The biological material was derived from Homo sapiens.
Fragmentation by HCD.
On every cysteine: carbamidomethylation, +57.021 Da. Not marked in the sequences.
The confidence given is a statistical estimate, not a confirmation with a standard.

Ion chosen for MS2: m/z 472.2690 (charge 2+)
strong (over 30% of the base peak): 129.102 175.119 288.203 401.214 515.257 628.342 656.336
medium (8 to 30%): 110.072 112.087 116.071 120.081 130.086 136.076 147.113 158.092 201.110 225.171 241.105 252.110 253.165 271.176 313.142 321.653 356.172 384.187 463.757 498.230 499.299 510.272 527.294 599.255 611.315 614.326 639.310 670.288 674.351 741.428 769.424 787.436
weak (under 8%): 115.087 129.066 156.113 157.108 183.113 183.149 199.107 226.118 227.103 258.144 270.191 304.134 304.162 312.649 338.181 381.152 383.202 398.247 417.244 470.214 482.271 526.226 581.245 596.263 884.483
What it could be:
- RLQEEIR (probable, 85%)
- something unlisted (unlikely, 15%)
Modified residues: none | Chemical formula: C39H70N14O13 | Precursor mass error: -1.3 ppm | Bond coverage: 6 of 6
Annotated peaks: 112.087 R-NH3 immonium; 157.108 y1-H2O; 158.092 y1-NH3; 175.119 y1; 253.165 b2-NH3; 270.191 b2; 271.176 y2-NH3; 288.203 y2; 398.247 b3; 417.244 y3; 463.757 parent-NH3++; 499.299 a4; 510.272 b4-NH3; 527.294 b4; 628.342 a5; 639.310 b5-NH3; 656.336 b5; 674.351 y5; 741.428 a6; 769.424 b6; 787.436 y6